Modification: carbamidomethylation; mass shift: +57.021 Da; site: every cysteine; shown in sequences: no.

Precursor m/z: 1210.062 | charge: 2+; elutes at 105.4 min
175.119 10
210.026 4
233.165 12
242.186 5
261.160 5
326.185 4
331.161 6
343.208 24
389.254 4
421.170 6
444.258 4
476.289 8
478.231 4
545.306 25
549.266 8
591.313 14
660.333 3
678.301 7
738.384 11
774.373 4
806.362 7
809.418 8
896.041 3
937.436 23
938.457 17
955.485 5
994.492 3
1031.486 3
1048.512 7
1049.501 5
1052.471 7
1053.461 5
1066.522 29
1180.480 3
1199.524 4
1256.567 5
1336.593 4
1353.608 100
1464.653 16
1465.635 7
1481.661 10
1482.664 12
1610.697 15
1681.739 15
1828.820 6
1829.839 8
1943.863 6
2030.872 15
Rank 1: FLKSDFAEQPGFDYNDTTPAR
Reliability: almost certain
Modified residues: none
Molecular formula: C109H155N27O36
Monoisotopic mass: 2418.1128 Da
Intensity explained: 85%
Backbone bonds with an ion: 18 of 20
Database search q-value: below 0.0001
Protein: Dihydrolipoamide acetyltransferaselike protein (LtaPh_2105601, A0A640KEZ3)
Protein's organism: Leishmania tarentolae
Order taken from the database: F1-L2, P19-A20
Matched peaks:
m/z 175.12: y1
m/z 233.17: a2
m/z 242.19: int. LK
m/z 261.16: b2
m/z 326.19: y3-NH3
m/z 331.16: int. KSD
m/z 343.21: y3
m/z 389.25: b3
m/z 421.17: int. SDFA
m/z 444.26: y4
m/z 476.29: b4
m/z 478.23: int. KSDF
m/z 545.31: y5
m/z 591.31: b5
m/z 660.33: y6
m/z 738.38: b6
m/z 774.37: y7
m/z 809.42: b7
m/z 937.44: y8
m/z 938.46: b8
m/z 1048.51: b9-H2O
m/z 1049.50: b9-NH3
m/z 1052.47: y9
m/z 1066.52: b9
m/z 1199.52: y10
m/z 1256.57: y11
m/z 1336.59: y12-NH3
m/z 1353.61: y12
m/z 1481.66: y13
m/z 1482.66: y13 13C
m/z 1610.70: y14
m/z 1681.74: y15
m/z 1828.82: y16
m/z 1943.86: y17
m/z 2030.87: y18

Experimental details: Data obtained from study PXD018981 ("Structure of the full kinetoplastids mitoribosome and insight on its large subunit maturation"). The study's record names Leishmania tarentolae and Trypanosoma cruzi cruzi. Cryo-EM study of mitoribosomes purified from the kinetoplastid parasites Leishmania tarentolae and Trypanosoma cruzi. Proteomics of the purified mitoribosome samples identifies their protein composition. The two species are analysed separately, without a treatment comparison. The peptides result from digestion with trypsin. Fragment spectra were generated by HCD and measured on Q Exactive.